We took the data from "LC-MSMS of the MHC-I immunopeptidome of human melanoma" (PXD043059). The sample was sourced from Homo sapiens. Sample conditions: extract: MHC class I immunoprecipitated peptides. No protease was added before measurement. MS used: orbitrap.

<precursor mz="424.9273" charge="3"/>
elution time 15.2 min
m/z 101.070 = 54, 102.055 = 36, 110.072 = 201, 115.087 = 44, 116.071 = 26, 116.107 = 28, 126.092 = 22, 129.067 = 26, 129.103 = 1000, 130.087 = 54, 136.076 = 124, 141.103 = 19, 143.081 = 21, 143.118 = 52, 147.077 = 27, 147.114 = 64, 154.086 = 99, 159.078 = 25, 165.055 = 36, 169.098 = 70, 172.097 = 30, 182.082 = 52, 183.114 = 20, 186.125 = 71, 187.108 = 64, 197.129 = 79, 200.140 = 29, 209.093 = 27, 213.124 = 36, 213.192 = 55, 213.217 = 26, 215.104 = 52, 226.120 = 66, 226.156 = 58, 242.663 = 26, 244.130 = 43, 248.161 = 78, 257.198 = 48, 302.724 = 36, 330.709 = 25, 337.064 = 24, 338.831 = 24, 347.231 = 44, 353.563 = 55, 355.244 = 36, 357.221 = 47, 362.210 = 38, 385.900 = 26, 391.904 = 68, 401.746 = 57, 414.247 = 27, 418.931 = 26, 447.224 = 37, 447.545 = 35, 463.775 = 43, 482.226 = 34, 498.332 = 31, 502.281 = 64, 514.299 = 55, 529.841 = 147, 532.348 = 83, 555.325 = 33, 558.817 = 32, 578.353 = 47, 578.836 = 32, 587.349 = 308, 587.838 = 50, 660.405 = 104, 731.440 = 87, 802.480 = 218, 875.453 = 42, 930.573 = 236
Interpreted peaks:
* 116.071 = y2-NH3(2+)
* 129.103 = y1-H2O
* 130.087 = y1-NH3
* 147.114 = y1
* 187.108 = a2
* 215.104 = b2
* 248.161 = y2
* 330.709 = y7(2+)
* 347.231 = y3
* 353.563 = y11(3+)
* 357.221 = y8-H2O(2+)
* 362.210 = b8-H2O(2+)
* 391.904 = y12(3+)
* 401.746 = y9(2+)
* 418.931 = precursor-H2O(3+)
* 463.775 = b10(2+)
* 529.841 = y11(2+)
* 532.348 = y5
* 555.325 = b12-NH3(2+)
* 578.353 = y12-H2O(2+)
* 578.836 = y12-NH3(2+)
* 587.349 = y12(2+)
* 660.405 = y7
* 731.440 = y8
* 802.480 = y9
* 930.573 = y10
Candidates, best first: {"VDKKAAGAGKVTK": "99%"}
PTMs: none
Formula: C55H101N17O17
Calculated monoisotopic mass: 1271.7561 Da
Share of listed intensity explained: 59%
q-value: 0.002
Measured neutral mass: 1271.760 Da